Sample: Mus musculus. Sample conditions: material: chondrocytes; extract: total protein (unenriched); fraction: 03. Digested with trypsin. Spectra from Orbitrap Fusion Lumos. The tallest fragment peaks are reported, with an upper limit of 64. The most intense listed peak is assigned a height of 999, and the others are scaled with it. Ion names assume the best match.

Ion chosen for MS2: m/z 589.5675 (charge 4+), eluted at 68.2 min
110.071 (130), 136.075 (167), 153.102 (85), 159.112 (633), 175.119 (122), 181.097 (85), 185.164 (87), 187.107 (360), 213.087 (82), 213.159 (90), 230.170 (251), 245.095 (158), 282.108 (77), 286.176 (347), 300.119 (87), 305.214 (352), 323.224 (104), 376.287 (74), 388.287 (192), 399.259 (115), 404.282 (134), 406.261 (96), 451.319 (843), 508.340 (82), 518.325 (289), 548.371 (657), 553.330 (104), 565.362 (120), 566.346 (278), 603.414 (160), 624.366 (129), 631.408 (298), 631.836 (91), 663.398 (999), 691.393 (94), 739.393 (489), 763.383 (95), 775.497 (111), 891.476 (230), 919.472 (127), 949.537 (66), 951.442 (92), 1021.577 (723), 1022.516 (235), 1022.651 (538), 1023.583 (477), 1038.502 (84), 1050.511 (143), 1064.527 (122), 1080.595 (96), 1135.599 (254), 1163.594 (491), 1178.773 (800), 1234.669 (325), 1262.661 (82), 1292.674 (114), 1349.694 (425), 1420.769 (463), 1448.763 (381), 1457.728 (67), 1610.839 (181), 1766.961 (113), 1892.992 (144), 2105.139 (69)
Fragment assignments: 451.319 is y1 +K(tmtpro); 566.346 is y2 +D; 663.398 is y3 +P; 187.107 is b2 +SV; 286.176 is b3 +V; 399.259 is b4 +L; 1080.595 is b10; 1292.674 is b12 +PD; 1349.694 is b13 +G; 1448.763 is b14 +V; 1892.992 is y15-CH4SO; 2105.139 is y17-CH4SO; 159.112 is a2; 1420.769 is a14; 110.071 is immonium H; 305.214 is cleaved tag
Interpretation: SVVLMSHLGRPDGVPM(ox)PDK(tmtpro)
Probability correct: 0.75
Competing matches: SVVLMSHLGRPDGVP(ox)MPDK(tmtpro) (0.20)
Too few site-determining ions to place the modification firmly.
Source protein: Phosphoglycerate kinase 1 (Pgk1, P09411)
Protein positions: 57-75
Taxon: Mus musculus
Measured neutral mass: 2354.241 Da